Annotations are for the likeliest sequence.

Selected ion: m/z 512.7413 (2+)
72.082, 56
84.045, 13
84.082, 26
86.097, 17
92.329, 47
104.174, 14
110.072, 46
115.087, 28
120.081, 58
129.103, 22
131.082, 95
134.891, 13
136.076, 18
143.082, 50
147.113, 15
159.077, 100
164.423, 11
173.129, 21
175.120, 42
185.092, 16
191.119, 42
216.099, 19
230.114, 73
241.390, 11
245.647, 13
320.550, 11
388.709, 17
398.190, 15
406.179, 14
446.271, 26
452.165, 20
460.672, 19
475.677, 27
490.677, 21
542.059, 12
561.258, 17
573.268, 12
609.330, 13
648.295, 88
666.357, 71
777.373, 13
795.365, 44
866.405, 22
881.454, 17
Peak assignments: 175.12 y1 +R | 561.26 y4 +EEQ | 648.30 y5 +S | 795.37 y6 +F | 398.19 y6++ | 866.41 y7 +A | 159.08 b2 +SA | 230.11 b3 +A | 131.08 a2 | 115.09 internal-AA-CO | 143.08 internal-AA | 84.05 immonium E-H2O | 120.08 immonium F
Peptide candidates: {"SAAFSEEQR": 0.99}
Calculated mass: 1023.4621 Da | Mass error: +5.8 ppm | Share of listed intensity explained: 48% | Bond coverage: 5 of 8 | Protein match: Peroxisome assembly protein 26 (Pex26, Q8BGI5) | Residues: 180-188 | Species: Mus musculus | Observed mass: 1023.468 Da

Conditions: The biological source of the sample is Mus musculus. The proteins were cleaved with trypsin. The spectra come from Q Exactive, and fragmentation was by HCD.